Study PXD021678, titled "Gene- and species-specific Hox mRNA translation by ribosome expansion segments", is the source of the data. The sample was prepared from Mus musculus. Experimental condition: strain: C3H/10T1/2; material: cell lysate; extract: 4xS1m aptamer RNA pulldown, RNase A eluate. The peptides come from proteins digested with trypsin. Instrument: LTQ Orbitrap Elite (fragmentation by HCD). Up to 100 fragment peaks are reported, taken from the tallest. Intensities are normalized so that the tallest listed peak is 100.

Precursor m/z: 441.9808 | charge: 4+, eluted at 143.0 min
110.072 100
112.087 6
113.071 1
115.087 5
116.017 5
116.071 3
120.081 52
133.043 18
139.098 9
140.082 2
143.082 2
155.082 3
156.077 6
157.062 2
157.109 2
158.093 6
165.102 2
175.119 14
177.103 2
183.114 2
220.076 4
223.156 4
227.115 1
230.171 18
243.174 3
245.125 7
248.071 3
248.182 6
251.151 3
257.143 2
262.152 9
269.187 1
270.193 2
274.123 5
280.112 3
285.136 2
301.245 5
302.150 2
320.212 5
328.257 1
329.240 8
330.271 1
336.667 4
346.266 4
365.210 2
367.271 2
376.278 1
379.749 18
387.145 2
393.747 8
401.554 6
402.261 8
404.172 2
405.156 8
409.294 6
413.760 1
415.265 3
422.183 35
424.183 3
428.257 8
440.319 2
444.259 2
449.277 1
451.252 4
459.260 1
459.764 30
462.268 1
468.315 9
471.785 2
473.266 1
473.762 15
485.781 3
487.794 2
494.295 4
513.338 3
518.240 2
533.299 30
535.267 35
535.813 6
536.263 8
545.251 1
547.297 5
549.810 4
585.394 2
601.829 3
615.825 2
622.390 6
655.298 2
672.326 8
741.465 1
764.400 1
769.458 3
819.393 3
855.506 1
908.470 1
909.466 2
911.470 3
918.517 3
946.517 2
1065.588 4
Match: [+229.1629]-VRPGFC[+57.0215]FHLC[+57.0215]SR (99%)
Modifications: a TMT 6/10/11-plex tag on the N-terminus, carbamidomethylation on C6 and carbamidomethylation on C10
Chemical formula: C75[13C]4H122N23[15N]O18S2
Calculated mass: 1763.8915 Da
Error: +1.5 ppm
Matched intensity: 63%
Bond coverage: 10 of 11
Protein's organism: Mus musculus
Order not shown by the fragments: P3-G4
Identified fragments:
| m/z | ion |
|---|---|
| 175.12 | y1 |
| 262.15 | y2 |
| 422.18 | y3 |
| 535.27 | y4 |
| 672.33 | y5 |
| 336.67 | y5^2 |
| 819.39 | y6 |
| 329.24 | b1 |
| 243.17 | b2^2 |
| 320.21 | b4^2 |
| 393.75 | b5^2 |
| 946.52 | b6 |
| 473.76 | b6^2 |
| 547.30 | b7^2 |
| 615.83 | b8^2 |
| 157.11 | y1-H2O |
| 158.09 | y1-NH3 |
| 245.13 | y2-NH3 |
| 404.17 | y3-H2O |
| 405.16 | y3-NH3 |
| 518.24 | y4-NH3 |
| 655.30 | y5-NH3 |
| 468.32 | b2-NH3 |
| 622.39 | b4-NH3 |
| 769.46 | b5-NH3 |
| 301.25 | a1 |
| 918.52 | a6 |
| 155.08 | PG internal |
| 220.08 | C[+57.0215]S-CO internal |
| 223.16 | HL-CO internal |
| 248.07 | C[+57.0215]S internal |
| 251.15 | HL internal |
| 257.14 | FH-CO internal |
| 274.12 | LC[+57.0215] internal |
| 285.14 | FH internal |
| 302.15 | PGF internal |
| 110.07 | immonium H |
| 112.09 | immonium R-NH3 |
| 120.08 | immonium F |
| 133.04 | immonium C(cam) |
| 230.17 | cleaved tag |